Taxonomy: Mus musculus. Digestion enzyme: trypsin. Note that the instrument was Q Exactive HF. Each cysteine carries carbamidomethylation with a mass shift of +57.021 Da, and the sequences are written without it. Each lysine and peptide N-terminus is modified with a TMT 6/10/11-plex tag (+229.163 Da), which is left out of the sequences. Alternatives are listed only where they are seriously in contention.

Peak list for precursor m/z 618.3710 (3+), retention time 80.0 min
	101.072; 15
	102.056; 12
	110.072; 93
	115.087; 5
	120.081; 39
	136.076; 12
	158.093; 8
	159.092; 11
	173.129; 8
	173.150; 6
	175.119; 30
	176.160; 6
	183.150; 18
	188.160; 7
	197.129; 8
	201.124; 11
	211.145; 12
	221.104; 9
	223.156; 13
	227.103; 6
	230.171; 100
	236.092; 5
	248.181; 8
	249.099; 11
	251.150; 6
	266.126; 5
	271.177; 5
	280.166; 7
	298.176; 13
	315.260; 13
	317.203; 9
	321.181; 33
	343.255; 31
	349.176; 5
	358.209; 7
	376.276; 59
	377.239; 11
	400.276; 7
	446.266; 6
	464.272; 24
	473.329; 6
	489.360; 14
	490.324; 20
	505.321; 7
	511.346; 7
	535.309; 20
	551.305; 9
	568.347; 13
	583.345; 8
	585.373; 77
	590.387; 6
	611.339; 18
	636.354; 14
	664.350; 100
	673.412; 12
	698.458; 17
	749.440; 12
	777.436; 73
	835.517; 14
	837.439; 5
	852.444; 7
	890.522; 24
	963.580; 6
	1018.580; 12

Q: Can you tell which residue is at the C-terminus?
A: Arginine, symbol R.

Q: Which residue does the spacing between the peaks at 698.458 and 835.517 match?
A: gap=137.059; residue=histidine (H); residue mass=137.059

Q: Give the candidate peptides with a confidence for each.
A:
1. FSAELIQHIPLSLR: firm, 99%

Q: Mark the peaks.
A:
- 175.119: y1
- 585.373: y5
- 698.458: y6
- 835.517: y7
- 963.580: y8
- 377.239: b1
- 464.272: b2
- 535.309: b3
- 664.350: b4
- 777.436: b5
- 890.522: b6
- 1018.580: b7
- 158.093: y1-NH3
- 271.177: y2-NH3
- 358.209: y3-NH3
- 568.347: y5-NH3
- 446.266: b2-H2O
- 636.354: a4
- 749.440: a5
- 173.129: int(LS-CO)
- 183.150: int(IP-CO)
- 201.124: int(LS)
- 211.145: int(IP)
- 223.156: int(HI-CO)
- 251.150: int(HI)
- 266.126: int(QH)
- 280.166: int(PLS-H2O)
- 298.176: int(PLS)
- 101.072: imm(Q)
- 102.056: imm(E)
- 110.072: imm(H)
- 120.081: imm(F)
- 230.171: tag ion

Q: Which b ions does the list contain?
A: b1, b2, b3, b4, b5, b6 and b7.